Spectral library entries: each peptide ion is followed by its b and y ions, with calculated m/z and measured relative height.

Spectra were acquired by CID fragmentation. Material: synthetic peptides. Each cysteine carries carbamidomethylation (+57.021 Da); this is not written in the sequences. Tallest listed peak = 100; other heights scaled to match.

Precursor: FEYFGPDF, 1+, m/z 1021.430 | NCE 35
378.166	39	y3
435.187	68	y4
440.182	10	b3
582.256	100	y5
587.250	12	b4
644.271	40	b5
741.324	6	b6
745.319	4	y6
856.351	71	b7
874.362	13	y7

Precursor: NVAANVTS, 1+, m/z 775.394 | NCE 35
285.156	3	b3
356.193	7	b4
420.209	3	y4
470.236	9	b5
491.246	4	y5
562.283	11	y6
569.304	100	b6
670.352	40	b7

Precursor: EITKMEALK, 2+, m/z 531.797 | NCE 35
230.642	12	y4++
243.134	7	b2
260.197	8	y2
331.234	24	y3
344.182	3	b3
360.210	7	y6++
402.202	5	b7++
410.733	63	y7++
458.744	6	b8++
460.277	19	y4
467.276	36	y8++
472.277	5	b4
591.317	55	y5
603.317	4	b5
719.412	26	y6
732.360	15	b6
803.397	9	b7
820.460	100	y7
916.481	27	b8
933.544	2	y8

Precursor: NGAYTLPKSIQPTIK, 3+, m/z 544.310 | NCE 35
172.072	3	b2
243.109	11	b3
361.245	3	y3
406.172	5	b4
458.297	6	y4
466.745	2	b9++
506.314	25	y9++
507.220	4	b5
523.287	7	b10++
562.856	16	y10++
586.356	5	y5
587.317	2	b11++
613.379	26	y11++
686.367	4	b13++
694.911	100	y12++
699.440	2	y6
717.357	2	b7
730.430	27	y13++
742.909	2	b14++
758.940	19	y14++
786.472	2	y7

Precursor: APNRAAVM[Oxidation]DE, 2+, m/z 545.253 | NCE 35
263.087	35	y2
283.140	1	b3
410.123	66	y3
414.213	24	b8++
439.241	18	b4
461.208	4	y8++
471.727	100	b9++
509.191	58	y4
510.278	35	b5
580.228	7	y5
581.315	49	b6
651.265	7	y6
680.384	100	b7
807.367	3	y7
827.419	54	b8
921.409	6	y8
942.446	8	b9